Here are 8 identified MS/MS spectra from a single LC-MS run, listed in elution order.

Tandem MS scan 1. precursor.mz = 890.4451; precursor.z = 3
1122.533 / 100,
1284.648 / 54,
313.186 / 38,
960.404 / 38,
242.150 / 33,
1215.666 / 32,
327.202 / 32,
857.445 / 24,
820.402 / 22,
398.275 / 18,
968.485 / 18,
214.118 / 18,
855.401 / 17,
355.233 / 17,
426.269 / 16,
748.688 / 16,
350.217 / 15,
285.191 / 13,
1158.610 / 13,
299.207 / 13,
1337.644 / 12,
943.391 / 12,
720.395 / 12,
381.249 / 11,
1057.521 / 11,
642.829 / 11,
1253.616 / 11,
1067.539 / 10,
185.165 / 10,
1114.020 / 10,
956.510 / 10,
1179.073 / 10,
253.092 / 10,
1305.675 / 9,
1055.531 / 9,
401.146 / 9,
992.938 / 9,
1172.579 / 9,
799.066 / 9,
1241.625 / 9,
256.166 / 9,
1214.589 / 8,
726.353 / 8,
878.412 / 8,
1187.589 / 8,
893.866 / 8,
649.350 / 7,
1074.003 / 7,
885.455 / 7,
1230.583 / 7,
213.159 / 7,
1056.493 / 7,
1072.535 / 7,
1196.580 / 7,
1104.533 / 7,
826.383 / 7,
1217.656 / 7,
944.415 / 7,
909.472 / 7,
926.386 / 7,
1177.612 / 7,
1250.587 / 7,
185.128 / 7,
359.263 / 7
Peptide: VAAALPGMDSTENKPPEDMQEVVLK (prob. 0.90)
Chemical formula: C114H189N29O40S2; Intensity explained: 44%; Backbone bonds with an ion: 7 of 24; Neutral mass: 2668.313 Da; Order not shown by the fragments: V1-A3, G7-K14, P16-V22, V23-K25
Fragment annotation: y20(2+) at 1122.533; y11 at 1284.648; b4 at 313.186; b3 at 242.150; internal AAAL at 327.202; a5 at 398.275; internal AAA at 214.118; b5 at 426.269; a4 at 285.191; y11(2+) at 642.829; y20-NH3(2+) at 1114.020; y21(2+) at 1179.073; internal PGMD at 401.146; internal AAL at 256.166; y22(2+) at 1214.589; y10 at 1187.589; y19(2+) at 1074.003; y9-H2O at 1072.535; y3 at 359.263
Probably mixed in: VIHDNFEIVEGLM[Oxidation]TTVHATTATQK [z=3] - b2 at 213.159; b3 at 350.217; y6 at 649.350; b6 at 726.353; b7 at 855.401; y8 at 857.445; y9 at 956.510; b8 at 968.485; y11 at 1158.610; b11 at 1253.616

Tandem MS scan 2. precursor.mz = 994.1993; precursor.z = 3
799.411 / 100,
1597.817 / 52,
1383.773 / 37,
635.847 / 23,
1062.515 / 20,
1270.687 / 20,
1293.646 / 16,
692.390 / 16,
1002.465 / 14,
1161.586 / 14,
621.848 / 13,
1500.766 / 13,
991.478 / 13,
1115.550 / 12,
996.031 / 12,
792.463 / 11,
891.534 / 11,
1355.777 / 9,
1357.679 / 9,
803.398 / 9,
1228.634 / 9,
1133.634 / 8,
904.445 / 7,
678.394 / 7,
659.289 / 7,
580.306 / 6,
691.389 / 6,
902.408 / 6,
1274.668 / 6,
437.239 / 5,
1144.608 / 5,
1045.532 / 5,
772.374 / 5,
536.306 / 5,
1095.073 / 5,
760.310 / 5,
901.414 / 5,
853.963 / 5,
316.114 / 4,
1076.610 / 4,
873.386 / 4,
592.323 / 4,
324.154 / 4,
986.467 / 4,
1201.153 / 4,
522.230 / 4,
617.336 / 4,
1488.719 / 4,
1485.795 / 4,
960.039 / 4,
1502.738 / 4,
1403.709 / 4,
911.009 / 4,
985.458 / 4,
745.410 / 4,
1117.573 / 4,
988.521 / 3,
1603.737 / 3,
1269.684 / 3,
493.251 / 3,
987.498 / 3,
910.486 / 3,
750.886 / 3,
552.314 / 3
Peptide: LSLEHLVVGQGHLPPEIVASTGENQISR (prob. 0.99)
Chemical formula: C130H214N38O42; Intensity explained: 71%; Backbone bonds with an ion: 18 of 27; Neutral mass: 2979.576 Da; Order not shown by the fragments: L1-E4, G9-Q10, G22-E23, N24-R28
Fragment annotation: y15(2+) at 799.411; y15 at 1597.817; b13 at 1383.773; b12(2+) at 635.847; y10 at 1062.515; b12 at 1270.687; b13(2+) at 692.390; y11 at 1161.586; y14 at 1500.766; y9 at 991.478; b7 at 792.463; b8 at 891.534; a13 at 1355.777; y7 at 803.398; b11 at 1133.634; y8 at 904.445; b5 at 580.306; y12 at 1274.668; internal LPPE at 437.239; y22(2+) at 1144.608; y20(2+) at 1045.532; internal PPEIV at 536.306; y21(2+) at 1095.073; b16(2+) at 853.963; b10 at 1076.610; internal PPE at 324.154; y23(2+) at 1201.153; y5 at 617.336; b18(2+) at 960.039; y13 at 1403.709; p-NH3(3+) at 988.521; y24(2+) at 1269.684; y14(2+) at 750.886; a5 at 552.314

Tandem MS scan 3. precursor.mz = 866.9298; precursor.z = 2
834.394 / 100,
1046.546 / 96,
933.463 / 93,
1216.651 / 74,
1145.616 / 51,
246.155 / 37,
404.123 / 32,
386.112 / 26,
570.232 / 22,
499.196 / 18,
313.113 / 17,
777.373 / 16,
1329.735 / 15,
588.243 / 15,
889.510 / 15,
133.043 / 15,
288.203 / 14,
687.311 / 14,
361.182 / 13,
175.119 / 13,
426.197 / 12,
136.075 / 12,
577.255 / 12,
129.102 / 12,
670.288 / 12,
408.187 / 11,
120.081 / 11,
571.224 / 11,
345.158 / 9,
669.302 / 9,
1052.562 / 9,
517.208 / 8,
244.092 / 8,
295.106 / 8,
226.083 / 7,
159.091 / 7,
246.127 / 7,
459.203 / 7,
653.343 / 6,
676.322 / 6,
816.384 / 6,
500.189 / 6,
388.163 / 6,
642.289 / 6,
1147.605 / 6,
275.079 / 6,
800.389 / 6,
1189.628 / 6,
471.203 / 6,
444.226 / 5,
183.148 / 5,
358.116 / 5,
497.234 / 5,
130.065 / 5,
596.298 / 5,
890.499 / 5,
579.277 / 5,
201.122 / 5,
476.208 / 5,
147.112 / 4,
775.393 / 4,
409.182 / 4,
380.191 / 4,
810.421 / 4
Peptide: ENC[Carbamidomethyl]IAVIVGTVTDDAR (prob. 0.99)
Chemical formula: C71H121N21O27S; Intensity explained: 76%; Backbone bonds with an ion: 14 of 15; Neutral mass: 1731.845 Da; Order not shown by the fragments: E1-N2
Fragment annotation: y8 at 834.394; y10 at 1046.546; y9 at 933.463; y12 at 1216.651; y11 at 1145.616; y2 at 246.155; b3 at 404.123; b3-H2O at 386.112; b5-H2O at 570.232; b4-H2O at 499.196; y7 at 777.373; y13 at 1329.735; b5 at 588.243; imm. C(cam) at 133.043; b6 at 687.311; y3 at 361.182; y1 at 175.119; y5 at 577.255; b6-NH3 at 670.288; internal C[Carbamidomethyl]IA at 345.158; b6-H2O at 669.302; b4 at 517.208; b2 at 244.092; b2-H2O at 226.083; internal NC[Carbamidomethyl]IA at 459.203; y6 at 676.322; y8-H2O at 816.384; internal NC[Carbamidomethyl]I at 388.163; internal NC[Carbamidomethyl] at 275.079; b7 at 800.389; internal C[Carbamidomethyl]IAV at 444.226; internal TV at 201.122; y4 at 476.208

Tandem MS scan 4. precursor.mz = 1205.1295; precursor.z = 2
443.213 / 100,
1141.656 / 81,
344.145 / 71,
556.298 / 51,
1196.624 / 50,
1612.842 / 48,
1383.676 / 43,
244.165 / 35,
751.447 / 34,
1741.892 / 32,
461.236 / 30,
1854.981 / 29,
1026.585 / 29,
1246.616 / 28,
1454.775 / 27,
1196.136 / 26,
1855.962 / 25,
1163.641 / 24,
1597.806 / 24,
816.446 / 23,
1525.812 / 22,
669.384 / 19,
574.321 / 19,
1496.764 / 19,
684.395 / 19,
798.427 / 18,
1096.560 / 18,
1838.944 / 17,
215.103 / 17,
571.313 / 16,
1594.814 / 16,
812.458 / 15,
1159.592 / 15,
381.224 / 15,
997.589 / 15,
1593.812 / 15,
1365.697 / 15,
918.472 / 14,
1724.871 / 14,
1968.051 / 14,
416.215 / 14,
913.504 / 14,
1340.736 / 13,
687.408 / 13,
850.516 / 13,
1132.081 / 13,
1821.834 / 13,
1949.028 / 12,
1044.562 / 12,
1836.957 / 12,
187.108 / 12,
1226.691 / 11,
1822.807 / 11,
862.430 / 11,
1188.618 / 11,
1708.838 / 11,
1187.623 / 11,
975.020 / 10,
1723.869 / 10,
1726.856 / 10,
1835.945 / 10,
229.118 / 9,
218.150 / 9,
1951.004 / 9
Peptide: KLEAELQTLHSDLDELLNEAK (prob. 0.99)
Chemical formula: C104H173N27O38; Intensity explained: 57%; Backbone bonds with an ion: 14 of 20; Neutral mass: 2408.244 Da; Order not shown by the fragments: K1-E5, L13-D14, N18-E19
Fragment annotation: internal LEAE at 443.213; internal DLD at 344.145; p-NH3(2+) at 1196.624; y12 at 1383.676; y4 at 461.236; b9 at 1026.585; y11 at 1246.616; p-H2O(2+) at 1196.136; b10 at 1163.641; y14 at 1597.806; y7 at 816.446; y6-H2O at 669.384; y5 at 574.321; y13 at 1496.764; b6 at 684.395; y7-H2O at 798.427; b19(2+) at 1096.560; y16 at 1838.944; b5 at 571.313; b14 M+1 at 1594.814; b7 at 812.458; y10 at 1159.592; b14 at 1593.812; b12 at 1365.697; b16(2+) at 918.472; b8 at 913.504; y6 at 687.408; b20(2+) at 1132.081; b17 at 1949.028; y9 at 1044.562; b16 M+1 at 1836.957; y15-NH3 at 1708.838; b17(2+) at 975.020; b16 at 1835.945; internal DL at 229.118; y2 at 218.150

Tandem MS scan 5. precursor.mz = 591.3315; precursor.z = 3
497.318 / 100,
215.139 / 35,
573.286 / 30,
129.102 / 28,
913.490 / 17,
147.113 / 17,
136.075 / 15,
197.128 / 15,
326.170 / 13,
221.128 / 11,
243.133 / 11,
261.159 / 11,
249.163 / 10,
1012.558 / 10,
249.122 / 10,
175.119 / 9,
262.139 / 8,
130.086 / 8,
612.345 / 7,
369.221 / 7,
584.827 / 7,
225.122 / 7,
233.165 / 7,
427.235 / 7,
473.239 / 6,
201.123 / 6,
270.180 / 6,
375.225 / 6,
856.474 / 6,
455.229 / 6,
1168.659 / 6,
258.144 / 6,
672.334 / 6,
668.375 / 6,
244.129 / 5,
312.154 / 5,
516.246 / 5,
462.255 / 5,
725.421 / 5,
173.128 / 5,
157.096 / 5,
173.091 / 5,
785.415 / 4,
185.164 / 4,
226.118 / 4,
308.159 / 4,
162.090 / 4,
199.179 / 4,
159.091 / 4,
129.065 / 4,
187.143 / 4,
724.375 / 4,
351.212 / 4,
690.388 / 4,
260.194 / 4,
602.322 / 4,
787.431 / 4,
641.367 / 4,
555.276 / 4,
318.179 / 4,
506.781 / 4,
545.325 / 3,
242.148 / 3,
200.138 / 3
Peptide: ELTFIGVVGMLDPPRK (prob. 0.99)
Chemical formula: C81H134N20O22S; Intensity explained: 61%; Backbone bonds with an ion: 10 of 15; Neutral mass: 1770.973 Da; Order not shown by the fragments: E1-L2, T3-F4, G6-V7, P13-R15
Fragment annotation: y4 at 497.318; a2 at 215.139; y1-H2O at 129.102; y8 at 913.490; y1 at 147.113; b3-H2O at 326.170; internal TF-CO at 221.128; b2 at 243.133; internal FI at 261.159; y4(2+) at 249.163; y9 at 1012.558; internal TF at 249.122; y1-NH3 at 130.086; y5 at 612.345; y11(2+) at 584.827; b2-H2O at 225.122; internal FI-CO at 233.165; b4-H2O at 473.239; internal IGV at 270.180; y7 at 856.474; y11 at 1168.659; y6 at 725.421; internal GV at 157.096; internal PPR at 351.212; y12(2+) at 641.367; internal FIG at 318.179; y9(2+) at 506.781

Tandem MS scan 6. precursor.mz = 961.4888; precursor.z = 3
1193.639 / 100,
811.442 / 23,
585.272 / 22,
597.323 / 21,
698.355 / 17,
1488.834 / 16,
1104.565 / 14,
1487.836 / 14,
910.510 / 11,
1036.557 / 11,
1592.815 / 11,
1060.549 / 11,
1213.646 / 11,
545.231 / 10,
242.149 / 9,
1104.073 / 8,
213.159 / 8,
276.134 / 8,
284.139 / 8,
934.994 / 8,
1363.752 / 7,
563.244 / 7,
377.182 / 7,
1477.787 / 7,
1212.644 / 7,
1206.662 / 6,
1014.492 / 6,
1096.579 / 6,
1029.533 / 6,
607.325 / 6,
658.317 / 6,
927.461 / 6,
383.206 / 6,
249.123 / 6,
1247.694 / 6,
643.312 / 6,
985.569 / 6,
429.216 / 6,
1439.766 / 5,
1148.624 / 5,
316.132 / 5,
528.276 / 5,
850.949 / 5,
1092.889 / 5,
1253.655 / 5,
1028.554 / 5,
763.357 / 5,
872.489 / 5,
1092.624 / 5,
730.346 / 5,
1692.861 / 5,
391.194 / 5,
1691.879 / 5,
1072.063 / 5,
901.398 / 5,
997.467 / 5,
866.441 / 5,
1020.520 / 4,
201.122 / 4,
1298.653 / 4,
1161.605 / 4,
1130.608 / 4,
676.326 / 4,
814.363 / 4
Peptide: GAFTGEISPAM[Oxidation]LVDNGIPWVIIGHSER (prob. 0.99)
Chemical formula: C129H200N34O39S; Intensity explained: 63%; Backbone bonds with an ion: 16 of 26; Neutral mass: 2881.445 Da; Order not shown by the fragments: G1-F3, G5-E6, P9-L12, G16-I17, G23-H24, S25-R27
Fragment annotation: y10 at 1193.639; y7 at 811.442; y5 at 585.272; y10(2+) at 597.323; y6 at 698.355; y8 at 910.510; y14 at 1592.815; y19(2+) at 1060.549; b6-H2O at 545.231; y20(2+) at 1104.073; internal LV at 213.159; b3 at 276.134; internal PW at 284.139; y12 at 1363.752; b6 at 563.244; b4 at 377.182; y13 at 1477.787; b11-CH4SO at 1014.492; y9 at 1096.579; b7-H2O at 658.317; internal PWV at 383.206; internal FT at 249.123; internal PAM[Oxidation]LVD at 643.312; internal PAM[Oxidation]L at 429.216; internal PAM[Oxidation] at 316.132; y19-CH4SO(2+) at 1028.554; b8 at 763.357; y3 at 391.194; y15 at 1691.879; y20-CH4SO(2+) at 1072.063; internal IS at 201.122; b7 at 676.326

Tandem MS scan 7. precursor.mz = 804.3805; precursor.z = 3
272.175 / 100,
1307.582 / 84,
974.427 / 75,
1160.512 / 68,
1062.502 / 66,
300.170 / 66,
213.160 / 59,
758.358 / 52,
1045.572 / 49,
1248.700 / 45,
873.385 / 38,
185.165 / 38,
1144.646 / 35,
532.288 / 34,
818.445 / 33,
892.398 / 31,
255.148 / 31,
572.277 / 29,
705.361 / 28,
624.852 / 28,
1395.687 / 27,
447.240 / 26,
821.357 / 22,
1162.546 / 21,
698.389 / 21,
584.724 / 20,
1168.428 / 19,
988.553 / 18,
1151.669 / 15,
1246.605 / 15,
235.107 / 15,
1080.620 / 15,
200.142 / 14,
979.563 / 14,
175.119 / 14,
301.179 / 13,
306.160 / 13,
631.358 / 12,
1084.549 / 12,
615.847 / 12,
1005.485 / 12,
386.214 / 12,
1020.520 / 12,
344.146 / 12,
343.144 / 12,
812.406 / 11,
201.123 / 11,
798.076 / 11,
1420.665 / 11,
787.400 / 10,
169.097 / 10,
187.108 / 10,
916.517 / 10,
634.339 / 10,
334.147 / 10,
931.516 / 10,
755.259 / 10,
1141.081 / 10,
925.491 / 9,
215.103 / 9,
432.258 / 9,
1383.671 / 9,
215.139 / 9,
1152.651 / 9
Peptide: TSC[Carbamidomethyl]GDFSPMNAVVGGIIAQEVMK (prob. 0.90)
Chemical formula: C102H167N27O34S3; Intensity explained: 13%; Backbone bonds with an ion: 8 of 22; Neutral mass: 2410.120 Da; Order not shown by the fragments: T1-S7, P8-A11, A18-K23
Fragment annotation: y10 at 1045.572; y11 at 1144.646; y7 at 818.445; y6 at 705.361; b11 at 1168.428; y9 at 988.553; y8 at 931.516; b7 at 755.259

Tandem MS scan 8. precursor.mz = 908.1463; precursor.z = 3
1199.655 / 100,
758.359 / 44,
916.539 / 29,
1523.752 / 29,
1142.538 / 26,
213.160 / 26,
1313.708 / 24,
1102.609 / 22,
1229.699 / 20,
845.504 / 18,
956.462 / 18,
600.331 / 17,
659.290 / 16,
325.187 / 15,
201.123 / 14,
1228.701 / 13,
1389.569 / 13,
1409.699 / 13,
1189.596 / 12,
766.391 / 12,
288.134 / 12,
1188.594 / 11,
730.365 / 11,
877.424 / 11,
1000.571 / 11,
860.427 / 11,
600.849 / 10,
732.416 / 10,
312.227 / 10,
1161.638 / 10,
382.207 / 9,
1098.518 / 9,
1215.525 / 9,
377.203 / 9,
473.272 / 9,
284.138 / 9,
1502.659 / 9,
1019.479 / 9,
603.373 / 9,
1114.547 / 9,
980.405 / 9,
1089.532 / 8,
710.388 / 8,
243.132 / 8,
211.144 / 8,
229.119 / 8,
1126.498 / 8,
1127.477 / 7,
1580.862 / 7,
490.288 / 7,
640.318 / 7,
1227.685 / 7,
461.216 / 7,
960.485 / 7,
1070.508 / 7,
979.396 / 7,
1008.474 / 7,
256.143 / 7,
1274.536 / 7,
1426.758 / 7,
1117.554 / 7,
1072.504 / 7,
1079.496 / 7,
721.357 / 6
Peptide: DLC[Carbamidomethyl]NRVPTWGPLNPWALELLTEK (prob. 0.90)
Chemical formula: C124H192N32O35S; Intensity explained: 61%; Backbone bonds with an ion: 14 of 22; Neutral mass: 2721.417 Da; Order not shown by the fragments: D1-L2, C3-R5, P7-T8, G10-L12, T21-K23
Fragment annotation: y10 at 1199.655; b6 at 758.359; y8 at 916.539; b13 at 1523.752; b9 at 1142.538; y11 at 1313.708; y9 at 1102.609; y7 at 845.504; b8 at 956.462; y10(2+) at 600.331; b5 at 659.290; internal PLN at 325.187; a2 at 201.123; b12 at 1409.699; internal TW at 288.134; a6 at 730.365; y6 at 732.416; internal GPLN at 382.207; y3 at 377.203; internal PW at 284.138; y5 at 603.373; a9 at 1114.547; internal PWALEL at 710.388; internal LE at 243.132; internal PL at 211.144; b2 at 229.119; y14 at 1580.862; y4 at 490.288; internal PW-CO at 256.143

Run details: The sample comes from Nasonia vitripennis. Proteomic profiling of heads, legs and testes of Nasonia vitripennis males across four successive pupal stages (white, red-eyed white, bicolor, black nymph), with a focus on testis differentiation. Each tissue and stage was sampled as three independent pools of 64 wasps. The digesting enzyme was trypsin. These spectra were measured on Q Exactive HF.